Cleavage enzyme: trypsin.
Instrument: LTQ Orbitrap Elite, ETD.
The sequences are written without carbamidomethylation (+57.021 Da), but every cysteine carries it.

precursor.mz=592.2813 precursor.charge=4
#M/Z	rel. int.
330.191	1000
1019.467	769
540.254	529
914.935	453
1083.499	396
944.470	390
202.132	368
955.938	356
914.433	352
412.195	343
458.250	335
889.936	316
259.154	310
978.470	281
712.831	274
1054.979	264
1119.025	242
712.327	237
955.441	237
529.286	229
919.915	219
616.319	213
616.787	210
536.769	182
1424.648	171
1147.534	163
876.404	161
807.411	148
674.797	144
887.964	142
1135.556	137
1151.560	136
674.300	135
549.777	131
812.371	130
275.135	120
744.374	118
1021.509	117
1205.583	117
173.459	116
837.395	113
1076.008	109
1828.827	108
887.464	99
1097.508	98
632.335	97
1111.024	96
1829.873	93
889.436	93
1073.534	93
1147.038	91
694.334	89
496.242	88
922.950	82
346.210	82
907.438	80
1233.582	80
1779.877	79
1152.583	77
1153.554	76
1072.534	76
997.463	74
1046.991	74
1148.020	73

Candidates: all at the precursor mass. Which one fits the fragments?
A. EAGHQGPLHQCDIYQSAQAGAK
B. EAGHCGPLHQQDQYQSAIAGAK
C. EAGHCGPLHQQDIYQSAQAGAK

Chosen: A (EAGHQGPLHQCDIYQSAQAGAK). Ion matches (c and z): 33 for A, 15 for B and 24 for C.

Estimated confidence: confident
Fragment ions:
z2	202.132
z3	259.154
c3	275.135
z4	330.191
y4	346.210
c4	412.195
z5	458.250
z6	529.286
c10++	536.769
c5	540.254
z7	616.319
c11++	616.787
y7	632.335
c12++	674.300
c12++ 13C	674.797
c7	694.334
z13++	712.327
z13++ 13C	712.831
z8	744.374
c8	807.411
c14++	812.371
z15++	837.395
c15++	876.404
z9	907.438
z17++	914.433
z17++ 13C	914.935
c16++	919.915
c9	944.470
c17++	955.441
c17++ 13C	955.938
z18++	978.470
c18++	1019.467
z19++	1046.991
c19++	1054.979
c10	1072.534
c10 13C	1073.534
c20++	1083.499
z21++	1111.024
c21++	1119.025
z11	1135.556
z13+H	1424.648